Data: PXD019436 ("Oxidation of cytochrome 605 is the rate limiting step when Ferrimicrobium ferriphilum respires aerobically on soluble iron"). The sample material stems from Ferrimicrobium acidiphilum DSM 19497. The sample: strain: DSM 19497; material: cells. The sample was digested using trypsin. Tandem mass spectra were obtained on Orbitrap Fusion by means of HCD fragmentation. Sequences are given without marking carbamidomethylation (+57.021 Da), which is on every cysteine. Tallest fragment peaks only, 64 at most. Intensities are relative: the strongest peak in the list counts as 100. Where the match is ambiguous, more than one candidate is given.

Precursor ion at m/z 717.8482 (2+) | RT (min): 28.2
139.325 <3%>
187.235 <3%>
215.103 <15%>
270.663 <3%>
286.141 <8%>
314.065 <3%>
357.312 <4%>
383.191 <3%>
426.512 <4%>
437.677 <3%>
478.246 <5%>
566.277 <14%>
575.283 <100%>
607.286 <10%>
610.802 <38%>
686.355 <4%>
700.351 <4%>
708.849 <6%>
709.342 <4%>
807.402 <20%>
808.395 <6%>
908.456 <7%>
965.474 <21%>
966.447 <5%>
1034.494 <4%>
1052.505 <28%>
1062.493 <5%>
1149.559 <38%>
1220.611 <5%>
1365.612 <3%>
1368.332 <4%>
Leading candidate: VDAPSGTSLETAMR
Assignment confidence: secure, 99%
PTMs: none
Elemental formula: C58H99N17O23S
Error: -0.1 ppm
Bond coverage: 8 of 13
Protein's organism: Ferrimicrobium acidiphilum
Ions assigned: y(11)++ (575.283) | y(12)++ (610.802) | y(11) (1149.559) | y(10) (1052.505) | y(9) (965.474) | y(7) (807.402) | b(2) (215.103) | y(11)-H2O++ (566.277) | y(5) (607.286) | b(3) (286.141) | y(8) (908.456) | prec-H2O++ (708.849) | y(4) (478.246) | prec-NH3++ (709.342) | y(10)-H2O (1034.494) | b(4) (383.191)